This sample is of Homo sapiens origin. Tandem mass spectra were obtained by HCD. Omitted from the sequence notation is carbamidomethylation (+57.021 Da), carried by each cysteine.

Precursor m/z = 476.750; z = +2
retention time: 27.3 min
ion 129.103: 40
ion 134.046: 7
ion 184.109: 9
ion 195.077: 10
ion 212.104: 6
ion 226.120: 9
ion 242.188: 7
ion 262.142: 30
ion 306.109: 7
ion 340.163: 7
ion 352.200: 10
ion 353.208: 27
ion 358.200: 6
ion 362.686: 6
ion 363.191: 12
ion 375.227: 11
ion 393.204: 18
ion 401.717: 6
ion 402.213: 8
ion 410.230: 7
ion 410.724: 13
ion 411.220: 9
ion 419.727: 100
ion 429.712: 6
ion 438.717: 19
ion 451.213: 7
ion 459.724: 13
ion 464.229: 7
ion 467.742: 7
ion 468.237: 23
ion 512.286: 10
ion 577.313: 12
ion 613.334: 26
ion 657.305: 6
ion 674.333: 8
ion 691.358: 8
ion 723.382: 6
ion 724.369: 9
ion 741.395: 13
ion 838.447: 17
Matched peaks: {"y1": 134.046, "y2": 262.142, "y3": 375.227, "y4": 512.286, "y5": 613.334, "y6": 741.395, "y7": 838.447, "y7++": 419.727, "b2": 212.104, "b3": 340.163, "b6": 691.358, "b7++": 410.230, "y3-NH3": 358.200, "y6-H2O": 723.382, "y6-NH3": 724.369, "y6-NH3++": 362.686, "y7-H2O++": 410.724, "b2-NH3": 195.077, "b6-NH3": 674.333, "b7-NH3++": 401.717, "a2": 184.109, "prec-H2O++": 467.742, "prec-NH3++": 468.237, "internal PQ": 226.120, "internal LK": 242.188, "internal THL": 352.200, "internal PQTH": 464.229, "internal PQTHL": 577.313}
Match: NPQTHLKD
Est. probability: 99%
Not ruled out: none
Molecular formula: C40H65N13O14
Calculated mass: 951.4774 Da
Share of listed intensity explained: 69%
Bond coverage: 7 of 7
Taxon: Homo sapiens